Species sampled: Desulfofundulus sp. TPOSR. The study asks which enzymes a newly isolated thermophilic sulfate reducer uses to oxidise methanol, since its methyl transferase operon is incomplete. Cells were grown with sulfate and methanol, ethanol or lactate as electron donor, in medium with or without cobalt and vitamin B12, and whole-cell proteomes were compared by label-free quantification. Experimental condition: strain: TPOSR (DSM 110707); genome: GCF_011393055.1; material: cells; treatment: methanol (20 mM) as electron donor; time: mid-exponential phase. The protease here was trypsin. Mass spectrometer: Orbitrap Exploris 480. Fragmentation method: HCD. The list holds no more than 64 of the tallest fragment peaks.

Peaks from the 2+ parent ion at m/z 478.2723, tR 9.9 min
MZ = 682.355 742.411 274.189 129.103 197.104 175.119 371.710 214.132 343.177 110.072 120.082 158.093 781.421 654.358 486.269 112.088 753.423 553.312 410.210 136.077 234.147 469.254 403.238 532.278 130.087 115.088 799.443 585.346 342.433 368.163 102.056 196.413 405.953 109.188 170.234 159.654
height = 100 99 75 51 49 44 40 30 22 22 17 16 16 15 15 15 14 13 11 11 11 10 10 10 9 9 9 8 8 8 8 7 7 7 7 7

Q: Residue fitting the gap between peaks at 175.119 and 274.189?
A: The gap equals 99.070 and corresponds to valine (V), which has a residue mass of 99.068.

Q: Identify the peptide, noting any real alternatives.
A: {"GRPLEEVR": "99%"}

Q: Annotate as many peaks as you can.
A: imm(E) 102.056; imm(R-NH3) 112.088; y1-NH3 158.093; y1 175.119; b2-NH3 197.104; b2 214.132; y2 274.189; y6(2+) 371.710; y3 403.238; y4 532.278; b5 553.312; a6 654.358; b6 682.355; y6 742.411; a7 753.423; b7 781.421

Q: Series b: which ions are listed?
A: b2, b5, b6 and b7.

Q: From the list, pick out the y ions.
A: y1, y2, y3, y4 and y6.